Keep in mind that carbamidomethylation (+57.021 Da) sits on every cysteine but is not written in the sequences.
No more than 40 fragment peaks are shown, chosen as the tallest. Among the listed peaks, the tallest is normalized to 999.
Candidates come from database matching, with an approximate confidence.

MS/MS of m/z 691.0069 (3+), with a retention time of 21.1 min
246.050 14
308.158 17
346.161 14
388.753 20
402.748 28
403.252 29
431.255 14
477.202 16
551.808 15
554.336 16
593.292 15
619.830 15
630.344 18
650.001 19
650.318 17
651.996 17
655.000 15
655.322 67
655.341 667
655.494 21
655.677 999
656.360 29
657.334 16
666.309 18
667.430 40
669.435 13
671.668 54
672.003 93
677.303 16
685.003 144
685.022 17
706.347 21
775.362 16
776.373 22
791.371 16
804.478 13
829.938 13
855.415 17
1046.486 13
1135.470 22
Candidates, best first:
  RVLGQLHGGP[+15.9949]SSCSATGTNR, outside chance, 35%
  something else, favoured, 65%
Observed mass: 2069.999 Da
Annotation: 706.35 -> y7+; 477.20 -> y9++ +SC; 554.34 -> b5+; 667.43 -> b6+ +L; 804.48 -> b7+ +H; 402.75 -> b7++; 431.26 -> b8++ +G; 1135.47 -> y11-H2O+; 685.00 -> prec-H2O+++; 403.25 -> b7++ 13C

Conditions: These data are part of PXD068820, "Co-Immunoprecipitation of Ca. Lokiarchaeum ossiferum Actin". Species sampled: Candidatus Lokiarchaeum ossiferum. Recorded for this sample: material: formaldehyde-crosslinked cell lysate; treatment: IgG beads (control); extract: immunoprecipitation, on-bead digest. The enzyme used for digestion was trypsin. Source instrument: timsTOF HT.